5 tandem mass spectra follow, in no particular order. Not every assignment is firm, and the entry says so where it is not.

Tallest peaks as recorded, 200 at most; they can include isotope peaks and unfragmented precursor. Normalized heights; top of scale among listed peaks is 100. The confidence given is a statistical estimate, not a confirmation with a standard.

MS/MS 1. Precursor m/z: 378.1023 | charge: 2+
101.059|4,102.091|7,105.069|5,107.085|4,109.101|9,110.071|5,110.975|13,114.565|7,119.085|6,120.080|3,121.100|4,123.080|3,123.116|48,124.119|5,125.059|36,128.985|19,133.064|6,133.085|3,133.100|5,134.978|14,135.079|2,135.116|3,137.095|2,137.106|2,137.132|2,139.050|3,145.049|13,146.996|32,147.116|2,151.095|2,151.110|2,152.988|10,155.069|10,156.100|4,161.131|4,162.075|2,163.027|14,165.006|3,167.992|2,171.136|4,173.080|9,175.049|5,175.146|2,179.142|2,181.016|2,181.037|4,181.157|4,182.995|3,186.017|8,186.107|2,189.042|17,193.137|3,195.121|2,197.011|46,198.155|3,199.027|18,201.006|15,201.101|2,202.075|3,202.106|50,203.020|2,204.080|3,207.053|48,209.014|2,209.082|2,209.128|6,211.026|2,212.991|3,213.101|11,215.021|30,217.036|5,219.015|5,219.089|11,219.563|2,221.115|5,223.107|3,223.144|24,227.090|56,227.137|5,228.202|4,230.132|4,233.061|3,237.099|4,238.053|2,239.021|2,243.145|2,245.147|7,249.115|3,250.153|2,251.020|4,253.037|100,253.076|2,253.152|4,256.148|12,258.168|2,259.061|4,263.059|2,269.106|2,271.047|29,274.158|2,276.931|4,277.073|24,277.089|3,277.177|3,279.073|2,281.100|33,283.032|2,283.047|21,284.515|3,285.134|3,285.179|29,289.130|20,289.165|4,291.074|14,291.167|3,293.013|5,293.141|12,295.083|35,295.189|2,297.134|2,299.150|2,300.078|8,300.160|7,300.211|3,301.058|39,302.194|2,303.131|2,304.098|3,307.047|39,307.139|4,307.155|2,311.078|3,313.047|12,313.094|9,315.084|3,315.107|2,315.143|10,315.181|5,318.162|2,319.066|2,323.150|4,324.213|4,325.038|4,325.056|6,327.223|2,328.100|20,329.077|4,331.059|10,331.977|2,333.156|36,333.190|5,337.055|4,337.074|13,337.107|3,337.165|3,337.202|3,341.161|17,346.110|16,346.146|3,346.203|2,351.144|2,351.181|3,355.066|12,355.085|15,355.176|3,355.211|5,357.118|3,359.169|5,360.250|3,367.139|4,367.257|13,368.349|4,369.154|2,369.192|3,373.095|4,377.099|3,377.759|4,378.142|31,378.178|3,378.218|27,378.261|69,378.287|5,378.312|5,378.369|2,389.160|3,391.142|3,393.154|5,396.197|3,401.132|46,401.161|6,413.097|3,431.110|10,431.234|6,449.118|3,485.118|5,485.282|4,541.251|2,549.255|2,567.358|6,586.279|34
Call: no peptide assigned

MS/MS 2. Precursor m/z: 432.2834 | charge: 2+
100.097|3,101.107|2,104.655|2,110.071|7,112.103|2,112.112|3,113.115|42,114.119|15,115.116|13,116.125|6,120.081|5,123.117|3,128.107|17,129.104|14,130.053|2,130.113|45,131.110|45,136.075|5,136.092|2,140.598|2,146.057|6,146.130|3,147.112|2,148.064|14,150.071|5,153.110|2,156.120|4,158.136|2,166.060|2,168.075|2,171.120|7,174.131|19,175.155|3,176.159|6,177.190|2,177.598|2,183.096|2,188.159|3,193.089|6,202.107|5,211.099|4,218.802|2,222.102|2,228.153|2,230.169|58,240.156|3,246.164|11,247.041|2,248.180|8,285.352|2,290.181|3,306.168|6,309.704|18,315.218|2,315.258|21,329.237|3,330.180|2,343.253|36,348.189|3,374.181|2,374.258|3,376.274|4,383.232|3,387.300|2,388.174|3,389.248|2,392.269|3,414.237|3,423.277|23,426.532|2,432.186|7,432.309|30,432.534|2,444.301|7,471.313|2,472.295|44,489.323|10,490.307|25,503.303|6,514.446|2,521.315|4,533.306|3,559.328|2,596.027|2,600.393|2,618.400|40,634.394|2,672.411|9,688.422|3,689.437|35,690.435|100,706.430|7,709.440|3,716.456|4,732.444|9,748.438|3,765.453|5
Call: none found

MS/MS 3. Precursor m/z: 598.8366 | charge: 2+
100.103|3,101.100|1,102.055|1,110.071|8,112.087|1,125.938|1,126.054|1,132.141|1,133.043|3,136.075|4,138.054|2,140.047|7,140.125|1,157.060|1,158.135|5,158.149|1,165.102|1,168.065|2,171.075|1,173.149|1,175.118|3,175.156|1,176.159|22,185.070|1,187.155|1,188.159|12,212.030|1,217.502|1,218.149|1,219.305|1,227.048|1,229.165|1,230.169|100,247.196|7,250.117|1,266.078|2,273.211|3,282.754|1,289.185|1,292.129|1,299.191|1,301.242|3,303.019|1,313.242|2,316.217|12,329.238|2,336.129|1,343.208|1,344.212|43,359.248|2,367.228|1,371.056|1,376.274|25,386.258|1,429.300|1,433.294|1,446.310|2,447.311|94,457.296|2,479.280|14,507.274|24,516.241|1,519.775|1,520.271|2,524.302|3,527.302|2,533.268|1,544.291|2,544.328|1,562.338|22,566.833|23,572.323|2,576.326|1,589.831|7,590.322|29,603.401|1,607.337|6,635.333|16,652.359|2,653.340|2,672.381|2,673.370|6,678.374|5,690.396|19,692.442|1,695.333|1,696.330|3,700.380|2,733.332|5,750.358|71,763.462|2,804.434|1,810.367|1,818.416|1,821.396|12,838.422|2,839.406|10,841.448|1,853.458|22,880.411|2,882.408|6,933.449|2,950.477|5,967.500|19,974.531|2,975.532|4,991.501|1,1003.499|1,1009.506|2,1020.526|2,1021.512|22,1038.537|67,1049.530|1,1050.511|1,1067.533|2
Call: no peptide assigned

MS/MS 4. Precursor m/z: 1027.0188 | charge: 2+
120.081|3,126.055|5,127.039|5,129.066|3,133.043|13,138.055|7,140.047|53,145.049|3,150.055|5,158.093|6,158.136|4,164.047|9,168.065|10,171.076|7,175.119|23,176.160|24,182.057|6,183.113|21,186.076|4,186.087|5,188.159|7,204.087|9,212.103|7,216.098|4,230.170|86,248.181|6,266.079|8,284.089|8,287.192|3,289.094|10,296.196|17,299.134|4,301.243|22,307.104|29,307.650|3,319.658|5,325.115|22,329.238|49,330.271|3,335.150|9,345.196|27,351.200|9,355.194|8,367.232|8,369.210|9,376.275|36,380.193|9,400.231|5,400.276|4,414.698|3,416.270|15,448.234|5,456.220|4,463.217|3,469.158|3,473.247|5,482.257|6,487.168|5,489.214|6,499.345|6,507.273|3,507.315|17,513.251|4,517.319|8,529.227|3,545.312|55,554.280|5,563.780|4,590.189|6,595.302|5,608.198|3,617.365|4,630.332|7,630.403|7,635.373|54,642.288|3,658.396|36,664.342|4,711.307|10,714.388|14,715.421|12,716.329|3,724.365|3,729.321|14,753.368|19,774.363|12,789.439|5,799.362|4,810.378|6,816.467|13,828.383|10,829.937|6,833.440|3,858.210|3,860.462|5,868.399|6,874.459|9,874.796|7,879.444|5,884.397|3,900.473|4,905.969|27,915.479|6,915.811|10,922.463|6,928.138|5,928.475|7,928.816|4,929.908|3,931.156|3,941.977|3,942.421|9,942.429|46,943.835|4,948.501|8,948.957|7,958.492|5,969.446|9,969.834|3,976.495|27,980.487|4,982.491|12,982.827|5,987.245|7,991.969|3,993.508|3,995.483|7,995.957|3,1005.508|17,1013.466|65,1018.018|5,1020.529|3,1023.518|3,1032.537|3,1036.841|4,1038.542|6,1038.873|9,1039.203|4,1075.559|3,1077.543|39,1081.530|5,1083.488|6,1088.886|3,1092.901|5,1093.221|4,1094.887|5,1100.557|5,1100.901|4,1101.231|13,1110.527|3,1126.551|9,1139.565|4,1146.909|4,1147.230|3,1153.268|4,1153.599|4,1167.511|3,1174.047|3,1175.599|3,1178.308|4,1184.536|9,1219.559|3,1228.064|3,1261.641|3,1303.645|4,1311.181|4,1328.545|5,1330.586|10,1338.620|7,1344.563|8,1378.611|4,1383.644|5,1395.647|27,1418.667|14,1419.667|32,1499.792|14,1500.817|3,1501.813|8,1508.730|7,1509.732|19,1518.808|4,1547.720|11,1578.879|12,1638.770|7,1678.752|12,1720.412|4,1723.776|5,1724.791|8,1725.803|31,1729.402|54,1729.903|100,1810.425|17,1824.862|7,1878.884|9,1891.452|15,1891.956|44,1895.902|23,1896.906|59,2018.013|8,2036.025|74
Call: [TMT6plex]-VSEIGTC[Carbamidomethyl]PTEDQMK[TMT6plex]
Confidence in the match: 95%
Could also be: none
Matched peaks: 133.04 (imm. C(cam)), 230.17 (tag ion), 301.24 (a(1)), 329.24 (b(1)), 376.28 (y(1)), 416.27 (b(2)), 507.32 (y(2)), 517.32 (a(3)), 545.31 (b(3)), 617.37 (y(3)-H2O), 630.40 (a(4)), 635.37 (y(3)), 658.40 (b(4)), 715.42 (b(5)), 810.38 (y(12)-H2O++), 816.47 (b(6)), 879.44 (y(5)), 948.50 (a(7)), 958.49 (b(7)-H2O), 976.50 (b(7)), 980.49 (y(6)), 1018.02 (p-H2O++), 1077.54 (y(7)), 1219.56 (y(8)-H2O), 1303.65 (b(10)), 1338.62 (y(9)), 1378.61 (y(10)-NH3), 1395.65 (y(10)), 1418.67 (b(11)), 1508.73 (y(11)), 1724.79 (y(13))

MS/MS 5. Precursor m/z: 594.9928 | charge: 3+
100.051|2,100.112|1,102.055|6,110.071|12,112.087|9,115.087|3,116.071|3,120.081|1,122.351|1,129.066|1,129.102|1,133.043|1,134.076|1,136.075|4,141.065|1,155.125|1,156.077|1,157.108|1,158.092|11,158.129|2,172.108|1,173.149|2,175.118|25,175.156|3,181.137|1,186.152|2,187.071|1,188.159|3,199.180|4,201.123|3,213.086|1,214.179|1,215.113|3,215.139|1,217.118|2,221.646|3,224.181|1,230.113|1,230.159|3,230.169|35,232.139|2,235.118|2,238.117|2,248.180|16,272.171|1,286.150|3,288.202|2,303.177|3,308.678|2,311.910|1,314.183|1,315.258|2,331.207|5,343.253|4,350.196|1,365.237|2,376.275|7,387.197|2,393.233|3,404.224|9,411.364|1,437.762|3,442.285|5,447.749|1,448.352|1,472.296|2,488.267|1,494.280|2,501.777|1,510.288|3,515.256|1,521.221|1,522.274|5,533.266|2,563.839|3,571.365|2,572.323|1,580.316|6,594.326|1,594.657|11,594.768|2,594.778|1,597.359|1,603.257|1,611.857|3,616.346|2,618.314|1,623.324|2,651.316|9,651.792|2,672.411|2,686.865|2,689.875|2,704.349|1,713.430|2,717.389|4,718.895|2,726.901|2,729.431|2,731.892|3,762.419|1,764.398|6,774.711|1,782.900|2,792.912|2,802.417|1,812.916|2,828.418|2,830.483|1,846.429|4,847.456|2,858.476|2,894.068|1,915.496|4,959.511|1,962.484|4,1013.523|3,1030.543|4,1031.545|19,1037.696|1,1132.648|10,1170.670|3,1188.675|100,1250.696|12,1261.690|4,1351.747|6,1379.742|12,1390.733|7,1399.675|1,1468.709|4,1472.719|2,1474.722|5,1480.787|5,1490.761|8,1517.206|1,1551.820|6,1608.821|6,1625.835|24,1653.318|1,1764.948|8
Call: no confident match

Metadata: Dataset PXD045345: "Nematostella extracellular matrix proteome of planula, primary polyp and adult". Sample species: Nematostella vectensis. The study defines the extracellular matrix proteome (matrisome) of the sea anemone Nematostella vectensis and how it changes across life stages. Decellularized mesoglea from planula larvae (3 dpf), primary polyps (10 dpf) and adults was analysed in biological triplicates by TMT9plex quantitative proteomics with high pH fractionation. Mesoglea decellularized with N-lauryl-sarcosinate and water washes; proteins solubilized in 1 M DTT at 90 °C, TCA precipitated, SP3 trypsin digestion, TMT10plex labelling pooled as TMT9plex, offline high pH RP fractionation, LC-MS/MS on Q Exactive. Proteins were proteolysed with trypsin. What were the spectra measured on? Q Exactive.